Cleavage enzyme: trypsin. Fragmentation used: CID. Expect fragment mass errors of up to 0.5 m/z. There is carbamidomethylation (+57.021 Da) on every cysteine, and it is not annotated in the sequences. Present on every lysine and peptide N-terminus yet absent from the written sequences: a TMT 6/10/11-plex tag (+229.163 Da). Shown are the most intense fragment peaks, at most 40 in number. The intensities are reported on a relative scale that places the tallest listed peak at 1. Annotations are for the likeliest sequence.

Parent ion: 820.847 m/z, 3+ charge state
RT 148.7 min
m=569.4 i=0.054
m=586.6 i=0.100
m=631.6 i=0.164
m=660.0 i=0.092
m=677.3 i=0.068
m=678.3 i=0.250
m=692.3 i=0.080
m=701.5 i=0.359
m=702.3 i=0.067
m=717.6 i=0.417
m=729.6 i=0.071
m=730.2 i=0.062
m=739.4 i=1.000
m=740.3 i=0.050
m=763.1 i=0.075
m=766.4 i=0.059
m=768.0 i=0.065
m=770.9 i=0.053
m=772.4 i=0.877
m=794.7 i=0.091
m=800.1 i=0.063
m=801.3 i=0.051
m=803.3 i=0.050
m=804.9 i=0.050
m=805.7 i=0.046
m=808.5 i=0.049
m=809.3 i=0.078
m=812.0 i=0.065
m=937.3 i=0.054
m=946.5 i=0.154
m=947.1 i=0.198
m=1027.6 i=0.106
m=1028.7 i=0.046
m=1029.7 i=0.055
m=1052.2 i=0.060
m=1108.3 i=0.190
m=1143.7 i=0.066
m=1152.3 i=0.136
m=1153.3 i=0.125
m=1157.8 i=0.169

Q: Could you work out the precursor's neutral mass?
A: With 1.00728 as the proton mass, (m/z − 1.00728) × 3 = 2459.519 Da.

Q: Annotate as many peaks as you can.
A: y_5 569.4; y_7 +TK 1027.6; b_6 2+ 586.6; b_7 2+ +F 660.0; b_8 2+ +D 717.6; b_9 2+ +T 768.0; b_10 2+ +K 946.5; b_10 3+ 631.6; b_13 2+ +PLI 1108.3; b_13 3+ 739.4; b_14 2+ +V 1157.8; b_14 3+ 772.4; b_12 3+ or y_10 2+ 701.5; y_7 isotope 1028.7

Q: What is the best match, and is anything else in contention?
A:
* LNKPFLFDTKPLIVQ | 99%

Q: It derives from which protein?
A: Calnexin (CANX, P27824), residues 135 to 149.

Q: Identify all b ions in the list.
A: b6, b7, b8, b9, b10, b13 and b14.

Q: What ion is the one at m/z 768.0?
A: m/z 768.0: b_9 2+, the first 9 residues (LNKPFLFDT), charge 2+.